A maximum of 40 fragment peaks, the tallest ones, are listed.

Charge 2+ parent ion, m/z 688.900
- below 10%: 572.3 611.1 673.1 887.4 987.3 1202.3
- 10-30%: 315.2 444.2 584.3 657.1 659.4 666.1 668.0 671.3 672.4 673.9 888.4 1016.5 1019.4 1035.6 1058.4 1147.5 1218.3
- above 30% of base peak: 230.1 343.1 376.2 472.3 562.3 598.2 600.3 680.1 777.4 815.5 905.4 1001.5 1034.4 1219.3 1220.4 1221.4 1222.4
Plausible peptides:
  (+229.16)-LEQSQWK(+229.16), 95%
Modified residues: a TMT 6/10/11-plex tag on the N-terminus and a TMT 6/10/11-plex tag on K7 | Calculated mass: 1375.7865 Da | Bond coverage: 5 of 6 | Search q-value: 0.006 | Neutral mass: 1375.785 Da
Peak assignments: precursor-H2O 2+ at 680.1, y6 at 1034.4, b2 at 472.3, y2 at 562.3, y5 at 905.4, b3 at 600.3, y4 at 777.4, y1 at 376.2, b5 at 815.5, b6 at 1001.5, b1 at 343.1, y5-NH3 at 888.4, a1 at 315.2, a2 at 444.2, y3-H2O at 672.4, y6 isotope at 1035.6, y6-H2O at 1016.5, a3 at 572.3, y5-H2O at 887.4

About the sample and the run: Species sampled: Mus musculus. Sample details: material: jejunal tissue. The proteins had been digested by trypsin. Which instrument and fragmentation? Orbitrap Fusion Lumos and CID. Low-resolution MS/MS; allow 0.5 m/z on fragment masses.